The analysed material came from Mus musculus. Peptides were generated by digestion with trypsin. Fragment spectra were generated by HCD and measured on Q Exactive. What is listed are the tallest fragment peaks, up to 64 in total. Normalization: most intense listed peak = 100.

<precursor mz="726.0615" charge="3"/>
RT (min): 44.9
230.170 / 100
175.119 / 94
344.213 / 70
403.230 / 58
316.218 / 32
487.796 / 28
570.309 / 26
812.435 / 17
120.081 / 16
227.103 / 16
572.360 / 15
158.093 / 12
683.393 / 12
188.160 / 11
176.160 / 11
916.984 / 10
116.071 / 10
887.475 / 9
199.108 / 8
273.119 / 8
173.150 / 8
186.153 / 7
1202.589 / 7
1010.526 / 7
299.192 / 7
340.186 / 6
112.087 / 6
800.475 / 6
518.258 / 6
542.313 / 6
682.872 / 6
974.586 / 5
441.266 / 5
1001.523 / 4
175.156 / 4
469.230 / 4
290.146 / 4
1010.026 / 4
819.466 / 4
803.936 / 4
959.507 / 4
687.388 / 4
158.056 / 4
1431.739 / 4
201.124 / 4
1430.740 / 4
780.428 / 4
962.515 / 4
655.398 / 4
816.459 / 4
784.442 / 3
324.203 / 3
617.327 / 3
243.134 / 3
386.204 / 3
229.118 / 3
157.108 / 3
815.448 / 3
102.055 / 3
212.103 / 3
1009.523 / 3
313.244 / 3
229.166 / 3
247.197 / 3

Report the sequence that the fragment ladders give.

Converting the precursor at m/z 726.0615 (3+) to neutral mass gives 2175.163 Da.

y ladder from the C-terminus, baseline water + proton = 19.018:
y1 175.119: +156.101 = R
y2 290.146: +115.027 = D
y3 403.230: +113.084 = L/I
y4 518.258: +115.028 = D
y5 617.327: +99.069 = V
y6 974.586: +357.259 = K(+229.16)
The whole peptide (MH+) lies 1201.58 above the last y ion, matching unidentified residues

Take a proton (1.007) as the start and read the b series from the N-terminus:
b1 344.213: +343.206 = N with the terminal +229.16
b2 441.266: +97.053 = P
b3 570.309: +129.043 = E
b4 683.393: +113.084 = L/I
b5 812.435: +129.042 = E
b6 959.507: +147.072 = F
b8 1202.589: +243.082 = a gap that may be D + Q, or E + N, or G + W (this step gives no order)

Together the steps give [+229.1629]-NPELEF(243.082 Da)K[+229.1629]VDLDR, with each open stretch written as its mass. Leu and Ile weigh the same, so both are written L.

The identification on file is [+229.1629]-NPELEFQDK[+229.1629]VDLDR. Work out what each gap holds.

Gap 243.082 -> QD (243.086)
Calculated mass 2175.158 Da; observed 2175.163 Da.

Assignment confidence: very high, 99%
Peak assignments:
ion	m/z
y1	175.119
y2	290.146
y3	403.230
y4	518.258
y5	617.327
y6	974.586
y6(2+)	487.796
y9(2+)	682.872
y11(2+)	803.936
y13(2+)	916.984
b1	344.213
b2	441.266
b3	570.309
b4	683.393
b5	812.435
b6	959.507
b8	1202.589
b9(2+)	780.428
b11(2+)	887.475
b13(2+)	1001.523
y1-H2O	157.108
y1-NH3	158.093
y2-NH3	273.119
y3-NH3	386.204
a1	316.218
a3	542.313
a4	655.398
a5	784.442
int(PE-CO)	199.108
int(DL-CO)	201.124
int(PE)	227.103
int(DL)	229.118
int(EL)	243.134
int(PEL)	340.186
int(PELE)	469.230
int(DK[+229.1629]V)	572.360
int(DK[+229.1629]VD)	687.388
E immonium	102.055
R-NH3 immonium	112.087
F immonium	120.081
whole tag	230.170